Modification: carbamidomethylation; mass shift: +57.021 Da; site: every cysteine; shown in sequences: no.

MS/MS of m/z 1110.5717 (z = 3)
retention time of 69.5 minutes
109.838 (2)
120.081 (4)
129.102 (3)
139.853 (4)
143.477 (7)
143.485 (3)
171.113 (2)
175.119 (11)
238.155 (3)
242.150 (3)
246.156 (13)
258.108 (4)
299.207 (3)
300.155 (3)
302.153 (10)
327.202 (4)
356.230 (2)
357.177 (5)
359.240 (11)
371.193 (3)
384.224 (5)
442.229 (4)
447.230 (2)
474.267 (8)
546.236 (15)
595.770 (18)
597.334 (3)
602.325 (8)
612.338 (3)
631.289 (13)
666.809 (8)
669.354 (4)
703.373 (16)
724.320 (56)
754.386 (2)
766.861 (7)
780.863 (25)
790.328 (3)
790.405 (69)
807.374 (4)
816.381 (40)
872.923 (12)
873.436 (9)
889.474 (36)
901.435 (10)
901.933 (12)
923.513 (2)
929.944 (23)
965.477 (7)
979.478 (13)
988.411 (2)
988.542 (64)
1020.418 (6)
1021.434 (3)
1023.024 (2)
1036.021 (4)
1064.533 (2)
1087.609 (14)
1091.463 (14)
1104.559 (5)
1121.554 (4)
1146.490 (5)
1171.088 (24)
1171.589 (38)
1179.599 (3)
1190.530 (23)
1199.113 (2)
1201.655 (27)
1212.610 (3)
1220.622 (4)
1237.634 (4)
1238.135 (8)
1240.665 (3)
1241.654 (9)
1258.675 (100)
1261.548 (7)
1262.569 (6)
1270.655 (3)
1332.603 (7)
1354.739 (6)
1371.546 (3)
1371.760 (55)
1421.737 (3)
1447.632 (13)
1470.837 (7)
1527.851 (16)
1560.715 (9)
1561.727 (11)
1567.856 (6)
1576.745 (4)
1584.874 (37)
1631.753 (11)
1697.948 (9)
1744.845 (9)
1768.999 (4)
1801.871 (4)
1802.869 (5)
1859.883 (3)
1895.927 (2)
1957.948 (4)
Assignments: 175.12 y1, 246.16 y2, 359.24 y3, 474.27 y4, 602.33 y5, 703.37 y6, 790.41 y7, 889.47 y8, 988.54 y9, 1087.61 y10, 1201.66 y11, 1258.68 y12, 1371.76 y13, 1470.84 y14, 1527.85 y15, 1584.87 y16, 1697.95 y17, 1769.00 y18, 1021.43 b8, 1262.57 b11, 1561.73 b14, 1802.87 b17, 901.93 b17 2+, 1859.88 b18, 1171.59 b23 2+, 1270.66 b25 2+, 1240.67 y12-H2O, 1241.65 y12-NH3, 1354.74 y13-NH3, 1567.86 y16-NH3, 1212.61 b24-NH3 2+, 1104.56 p-H2O 3+, 171.11 int AV, 242.15 int AVA, 258.11 int EQ, 300.16 int ADI, 327.20 int LGGV, 357.18 int QDI, 371.19 int AADI, 384.22 int VLGN, 120.08 imm(F)
Candidate: MK[+43.0058]PGCEQFAVAADIALGGVLGNVVVSTQDIAR
Estimated confidence: probable
Alternatives: none in contention
Intensity explained: 56% | From protein: Mitotic chromosome and X-chromosome-associated protein mix-1 (mix-1, Q09591) | Species: Caenorhabditis elegans | Measured neutral mass: 3328.693 Da | Residues whose order the peaks leave open: M1-F8, A9-A11, A12-I14

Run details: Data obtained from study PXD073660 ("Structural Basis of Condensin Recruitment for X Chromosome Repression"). The sample was prepared from Caenorhabditis elegans. The sample: treatment: BS3 cross-linking; dose: 0.5 mM BS3; extract: in-gel trypsin digest of cross-linked bands. Cleavage enzyme: trypsin. Acquisition instrument: Orbitrap Ascend.